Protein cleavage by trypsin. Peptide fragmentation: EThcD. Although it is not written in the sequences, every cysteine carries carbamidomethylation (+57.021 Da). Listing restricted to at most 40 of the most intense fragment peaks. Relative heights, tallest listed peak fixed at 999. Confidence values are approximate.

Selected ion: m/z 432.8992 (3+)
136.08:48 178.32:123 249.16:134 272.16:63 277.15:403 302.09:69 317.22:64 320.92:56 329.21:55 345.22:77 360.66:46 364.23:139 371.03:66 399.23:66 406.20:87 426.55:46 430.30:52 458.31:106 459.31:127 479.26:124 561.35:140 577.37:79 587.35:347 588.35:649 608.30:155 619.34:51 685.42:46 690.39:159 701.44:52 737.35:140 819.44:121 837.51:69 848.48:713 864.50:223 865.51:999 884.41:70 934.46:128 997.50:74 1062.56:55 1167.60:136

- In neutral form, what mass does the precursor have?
  Take the m/z, subtract 1.00728, multiply what remains by 3, and you get 1295.676 Da.

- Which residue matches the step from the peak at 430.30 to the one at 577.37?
  Gap of 147.07 observed, consistent with residue mass 147.07 for phenylalanine (F).

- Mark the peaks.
  z6 at 690.39 | c5 at 608.30 | z5 at 561.35 | c6 at 737.35 | c3 at 364.23 | c10 at 1167.60 | z8 at 934.46 | c4 at 479.26 | z7 at 819.44 | y5 at 577.37 | c8 at 997.50 | c7 at 884.41 | y3 at 317.22 | z9 at 1062.56 | y4 at 430.30 | b6 2+ at 360.66

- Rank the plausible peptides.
  1. FAKDEEFIIGK, probability 99%